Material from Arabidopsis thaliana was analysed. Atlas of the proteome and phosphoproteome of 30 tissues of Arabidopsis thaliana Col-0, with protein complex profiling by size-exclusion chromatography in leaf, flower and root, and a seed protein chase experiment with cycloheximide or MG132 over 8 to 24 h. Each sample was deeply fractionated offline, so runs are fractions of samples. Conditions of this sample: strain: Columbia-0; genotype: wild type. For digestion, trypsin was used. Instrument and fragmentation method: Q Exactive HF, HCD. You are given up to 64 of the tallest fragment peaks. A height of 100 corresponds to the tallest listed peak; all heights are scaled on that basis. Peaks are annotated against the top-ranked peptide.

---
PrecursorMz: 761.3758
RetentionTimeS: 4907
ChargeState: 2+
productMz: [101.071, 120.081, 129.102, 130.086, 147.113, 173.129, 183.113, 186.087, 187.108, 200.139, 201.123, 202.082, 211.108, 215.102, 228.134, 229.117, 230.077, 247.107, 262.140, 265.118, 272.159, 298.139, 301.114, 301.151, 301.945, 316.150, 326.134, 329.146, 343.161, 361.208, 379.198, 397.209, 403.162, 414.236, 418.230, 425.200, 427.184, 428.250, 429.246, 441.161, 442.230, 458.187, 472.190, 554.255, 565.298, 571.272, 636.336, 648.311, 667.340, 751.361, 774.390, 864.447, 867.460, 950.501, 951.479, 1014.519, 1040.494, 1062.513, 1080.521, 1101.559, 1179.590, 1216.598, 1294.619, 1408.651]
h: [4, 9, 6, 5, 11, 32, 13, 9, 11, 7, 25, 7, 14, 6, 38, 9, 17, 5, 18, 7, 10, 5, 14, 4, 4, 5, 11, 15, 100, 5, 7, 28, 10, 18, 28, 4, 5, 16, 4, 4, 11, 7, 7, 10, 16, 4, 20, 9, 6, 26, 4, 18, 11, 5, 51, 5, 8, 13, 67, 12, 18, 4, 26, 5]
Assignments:
* 147.113 = y1+ +K
* 262.140 = y2+ +D
* 361.208 = y3+ +V
* 418.230 = y4+ +G
* 565.298 = y5+ +F
* 636.336 = y6+ +A
* 751.361 = y7+ +D
* 864.447 = y8+ +L
* 951.479 = y9+ +S
* 1080.521 = y10+ +E
* 1179.590 = y11+ +V
* 1294.619 = y12+ +D
* 1408.651 = y13+ +N
* 228.134 = b2+ +LN
* 343.161 = b3+ +D
* 442.230 = b4+ +V
* 571.272 = b5+ +E
* 129.102 = y1-H2O+
* 130.086 = y1-NH3+
* 1062.513 = y10-H2O+
* 211.108 = b2-NH3+
* 326.134 = b3-NH3+
* 425.200 = b4-NH3+
* 200.139 = a2+
* 414.236 = a4+
* 173.129 = int SL-CO
* 183.113 = int SL-H2O
* 187.108 = int DV-CO
* 201.123 = int SL
* 202.082 = int ND-CO
* 215.102 = int DV
* 229.117 = int VE
* 230.077 = int ND
* 298.139 = int VES-H2O
* 316.150 = int VES
* 329.146 = int NDV
* 458.187 = int NDVE
* 120.081 = F immonium
Matches:
* LNDVESLDAFGVDK | 0.99
PTMs: none
Molecular formula: C66H104N16O25
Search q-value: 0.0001
Neutral mass: 1520.737 Da
Order taken from the database: none